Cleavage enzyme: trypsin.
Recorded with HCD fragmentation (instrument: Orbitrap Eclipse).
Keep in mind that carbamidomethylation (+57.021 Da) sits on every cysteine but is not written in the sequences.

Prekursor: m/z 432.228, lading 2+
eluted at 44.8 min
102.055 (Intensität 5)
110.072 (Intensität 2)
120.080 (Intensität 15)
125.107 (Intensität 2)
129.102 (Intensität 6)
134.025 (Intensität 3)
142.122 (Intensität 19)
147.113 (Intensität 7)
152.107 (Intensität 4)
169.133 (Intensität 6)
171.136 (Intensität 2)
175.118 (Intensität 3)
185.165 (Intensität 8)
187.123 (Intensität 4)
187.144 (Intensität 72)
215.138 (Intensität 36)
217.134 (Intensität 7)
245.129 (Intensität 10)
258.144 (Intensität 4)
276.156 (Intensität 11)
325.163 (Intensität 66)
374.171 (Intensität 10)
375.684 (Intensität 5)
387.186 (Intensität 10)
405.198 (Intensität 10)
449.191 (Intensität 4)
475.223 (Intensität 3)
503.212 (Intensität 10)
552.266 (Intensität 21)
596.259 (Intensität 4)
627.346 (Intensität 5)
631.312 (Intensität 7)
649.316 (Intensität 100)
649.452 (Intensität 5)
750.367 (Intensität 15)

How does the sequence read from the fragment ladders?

Neutral precursor mass: 862.441 Da, from m/z 432.228 at charge 2+.

y ladder from the C-terminus, baseline water + proton = 19.018:
y1 147.113: +128.095 = K
y2 276.156: +129.043 = E
y3 405.198: +129.042 = E
y4 552.266: +147.068 = F
y5 649.316: +97.050 = P
y6 750.367: +101.051 = T
Spacing between the final y ion and MH+: 113.08 = L/I

The peptide in the match is ITPFEEK, at 862.444 Da by calculation. Telling L from I takes more than these masses.

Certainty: 0.99
Annotated peaks:
102.055	immonium E
120.080	immonium F
129.102	y1-18
147.113	y1
187.144	a2
215.138	b2
217.134	int. PF-28
245.129	int. PF
258.144	y2-18
276.156	y2
325.163	y5(2+)
374.171	int. PFE
375.684	y6(2+)
387.186	y3-18
405.198	y3
503.212	int. PFEE
552.266	y4
631.312	y5-18
649.316	y5
750.367	y6